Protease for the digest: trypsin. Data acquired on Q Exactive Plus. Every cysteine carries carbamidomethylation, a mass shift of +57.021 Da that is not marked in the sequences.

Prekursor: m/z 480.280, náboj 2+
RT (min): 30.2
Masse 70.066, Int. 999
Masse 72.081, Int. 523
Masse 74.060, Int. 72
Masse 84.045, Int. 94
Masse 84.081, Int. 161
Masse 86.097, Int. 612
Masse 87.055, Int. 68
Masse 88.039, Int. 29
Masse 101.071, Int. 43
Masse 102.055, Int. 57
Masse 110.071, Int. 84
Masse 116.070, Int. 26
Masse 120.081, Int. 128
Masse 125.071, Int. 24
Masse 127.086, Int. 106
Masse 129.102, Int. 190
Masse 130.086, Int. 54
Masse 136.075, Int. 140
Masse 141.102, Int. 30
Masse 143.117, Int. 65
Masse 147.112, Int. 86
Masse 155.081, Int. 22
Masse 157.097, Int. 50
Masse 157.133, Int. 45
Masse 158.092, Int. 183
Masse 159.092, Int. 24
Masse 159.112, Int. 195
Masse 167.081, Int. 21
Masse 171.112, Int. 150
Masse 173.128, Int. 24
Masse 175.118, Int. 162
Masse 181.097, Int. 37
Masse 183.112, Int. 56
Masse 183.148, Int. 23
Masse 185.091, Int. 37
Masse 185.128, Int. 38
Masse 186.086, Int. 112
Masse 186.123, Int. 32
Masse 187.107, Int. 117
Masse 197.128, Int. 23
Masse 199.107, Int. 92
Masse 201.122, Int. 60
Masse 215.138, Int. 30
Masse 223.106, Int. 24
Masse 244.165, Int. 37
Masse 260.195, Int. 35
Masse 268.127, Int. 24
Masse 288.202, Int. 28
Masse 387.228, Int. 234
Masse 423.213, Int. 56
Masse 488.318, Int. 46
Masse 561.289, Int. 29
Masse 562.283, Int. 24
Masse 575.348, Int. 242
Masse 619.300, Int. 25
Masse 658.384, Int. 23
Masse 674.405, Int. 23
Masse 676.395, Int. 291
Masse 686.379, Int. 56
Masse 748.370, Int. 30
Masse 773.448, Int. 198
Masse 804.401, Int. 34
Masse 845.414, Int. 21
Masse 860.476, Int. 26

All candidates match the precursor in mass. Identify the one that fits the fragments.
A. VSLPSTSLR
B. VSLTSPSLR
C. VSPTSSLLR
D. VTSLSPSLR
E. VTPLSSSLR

C, which is VSPTSSLLR.

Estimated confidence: near certain
Annotated peaks:
70.066  Imm-P
86.097  Imm-L/I
72.081  Imm-V
676.395  y6
575.348  y5
387.228  y7(2+)
773.448  y7
159.112  a2
158.092  y1-NH3
175.118  y1
171.112  int(PT-CO)
187.107  b2
199.107  int(PT)
74.060  Imm-T
201.122  int(SL)
183.112  int(SL-H2O)
157.097  int(SP-CO)
488.318  y4
185.091  int(SP)
181.097  int(PT-H2O)
288.202  y2
860.476  y8
173.128  int(SL-CO)
658.384  y6-H2O
167.081  int(SP-H2O)